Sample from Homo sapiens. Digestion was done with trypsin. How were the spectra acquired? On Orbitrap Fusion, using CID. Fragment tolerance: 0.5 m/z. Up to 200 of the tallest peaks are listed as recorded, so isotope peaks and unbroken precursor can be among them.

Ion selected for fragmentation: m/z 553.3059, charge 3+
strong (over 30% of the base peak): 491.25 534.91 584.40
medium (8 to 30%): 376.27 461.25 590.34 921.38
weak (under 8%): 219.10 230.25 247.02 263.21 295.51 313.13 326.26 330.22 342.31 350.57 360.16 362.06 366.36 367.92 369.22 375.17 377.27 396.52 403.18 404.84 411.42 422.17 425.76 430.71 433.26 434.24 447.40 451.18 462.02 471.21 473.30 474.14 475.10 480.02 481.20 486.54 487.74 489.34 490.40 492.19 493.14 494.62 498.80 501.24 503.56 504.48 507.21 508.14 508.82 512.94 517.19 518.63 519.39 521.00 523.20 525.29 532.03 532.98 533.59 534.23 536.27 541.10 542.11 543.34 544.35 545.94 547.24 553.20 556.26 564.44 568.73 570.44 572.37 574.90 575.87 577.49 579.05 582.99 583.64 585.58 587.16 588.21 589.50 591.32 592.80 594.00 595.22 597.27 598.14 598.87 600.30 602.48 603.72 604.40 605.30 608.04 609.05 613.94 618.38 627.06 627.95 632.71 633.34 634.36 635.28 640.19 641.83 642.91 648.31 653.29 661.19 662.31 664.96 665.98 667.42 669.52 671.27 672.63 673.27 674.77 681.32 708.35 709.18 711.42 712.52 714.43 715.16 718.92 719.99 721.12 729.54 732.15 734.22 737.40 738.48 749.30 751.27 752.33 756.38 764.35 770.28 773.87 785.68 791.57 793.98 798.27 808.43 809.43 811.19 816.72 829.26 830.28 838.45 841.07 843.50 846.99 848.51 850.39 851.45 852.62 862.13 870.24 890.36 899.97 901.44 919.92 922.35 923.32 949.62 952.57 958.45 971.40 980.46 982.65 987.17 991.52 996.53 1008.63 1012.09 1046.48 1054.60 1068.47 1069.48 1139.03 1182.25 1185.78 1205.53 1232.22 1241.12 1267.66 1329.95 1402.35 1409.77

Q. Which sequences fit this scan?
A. (tmt)-MENFVAFVDK(tmt) [99%]

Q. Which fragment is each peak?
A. 376.27 is y1, 491.25 is y2, 590.34 is y3, 737.40 is y4, 369.22 is y4^2, 808.43 is y5, 404.84 is y5^2, 751.27 is b4, 850.39 is b5, 425.76 is b5^2, 921.38 is b6, 461.25 is b6^2, 1068.47 is b7, 534.91 is b7^2, 584.40 is b8^2, 641.83 is b9^2, 473.30 is y2-H2O, 547.24 is precursor-H2O^3, 377.27 is y1 13C, 474.14 is y2-H2O 13C, 492.19 is y2 13C, 591.32 is y3 13C, 738.48 is y4 13C, 752.33 is b4 13C, 809.43 is y5 13C, 851.45 is b5 13C, 922.35 is b6 13C, 1069.48 is b7 13C

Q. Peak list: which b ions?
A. b4, b5, b6, b7, b8 and b9.

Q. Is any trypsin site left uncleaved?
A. There are none.

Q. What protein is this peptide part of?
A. Albumin (ALB, P02769, Bos taurus), residues 571 to 580.